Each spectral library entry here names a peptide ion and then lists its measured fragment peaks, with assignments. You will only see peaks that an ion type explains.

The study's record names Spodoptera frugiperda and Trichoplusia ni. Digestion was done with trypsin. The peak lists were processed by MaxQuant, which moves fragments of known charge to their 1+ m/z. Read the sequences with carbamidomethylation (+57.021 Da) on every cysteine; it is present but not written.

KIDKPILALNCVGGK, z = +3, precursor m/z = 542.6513
129.103 (7547) (y1-18)
130.087 (1117) (y1-17)
147.113 (1303) (y1)
244.129 (1127) (y3-17)
261.157 (3792) (y3)
360.226 (1473) (y4)
520.258 (997) (y5)
634.301 (7537) (y6)
747.384 (3167) (y7)
818.418 (10000) (y8)
931.507 (3385) (y9)
Reliability: near certain

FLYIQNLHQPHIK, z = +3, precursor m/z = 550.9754
120.081 (10000) (imm F)
129.102 (2374) (y1-18)
130.086 (896) (y1-17)
136.076 (4907) (imm Y)
147.113 (2818) (y1)
233.165 (8679) (a2)
249.161 (2671) (internal LY-28)
261.160 (2203) (b2)
277.155 (1156) (internal LY)
493.773 (2406) (y8(2+))
494.307 (3689) (y4)
549.297 (3378) (y9-17(2+))
557.811 (1200) (y9(2+))
614.351 (980) (y10(2+))
759.426 (1121) (y6)
986.546 (2340) (y8)
1390.754 (7524) (y11)
1503.853 (1951) (y12)
Reliability: near certain